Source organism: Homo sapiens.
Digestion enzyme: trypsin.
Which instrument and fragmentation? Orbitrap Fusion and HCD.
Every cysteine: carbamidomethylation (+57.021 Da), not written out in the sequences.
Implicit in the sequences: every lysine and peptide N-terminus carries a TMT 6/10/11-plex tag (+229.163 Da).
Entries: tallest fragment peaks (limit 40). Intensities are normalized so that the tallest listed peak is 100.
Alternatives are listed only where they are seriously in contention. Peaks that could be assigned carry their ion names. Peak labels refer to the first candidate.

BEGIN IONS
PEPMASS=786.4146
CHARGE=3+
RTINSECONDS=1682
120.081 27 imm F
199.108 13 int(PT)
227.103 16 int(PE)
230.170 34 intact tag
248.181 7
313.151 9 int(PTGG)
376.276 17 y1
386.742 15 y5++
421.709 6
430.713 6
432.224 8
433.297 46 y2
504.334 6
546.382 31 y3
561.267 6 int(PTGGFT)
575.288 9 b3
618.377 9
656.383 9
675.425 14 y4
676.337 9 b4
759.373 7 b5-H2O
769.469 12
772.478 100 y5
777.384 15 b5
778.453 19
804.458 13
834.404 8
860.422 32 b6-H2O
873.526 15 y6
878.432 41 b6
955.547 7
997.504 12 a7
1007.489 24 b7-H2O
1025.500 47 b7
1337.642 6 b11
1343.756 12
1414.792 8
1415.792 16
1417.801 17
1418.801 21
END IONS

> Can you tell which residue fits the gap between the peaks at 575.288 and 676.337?
That is a gap of 101.049, so it matches threonine (T) (residue mass 101.048).

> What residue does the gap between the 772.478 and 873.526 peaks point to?
The spacing comes out at 101.048. That corresponds to threonine (T), residue mass 101.048.

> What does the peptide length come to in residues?
Residue count: 18.

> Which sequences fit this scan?
SEETTTFPTGGFTPEIGK [high, 99%]

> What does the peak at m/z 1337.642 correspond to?
m/z: 1337.642 | Ion: b11 | Description: the first 11 residues (SEETTTFPTGG), charge 1+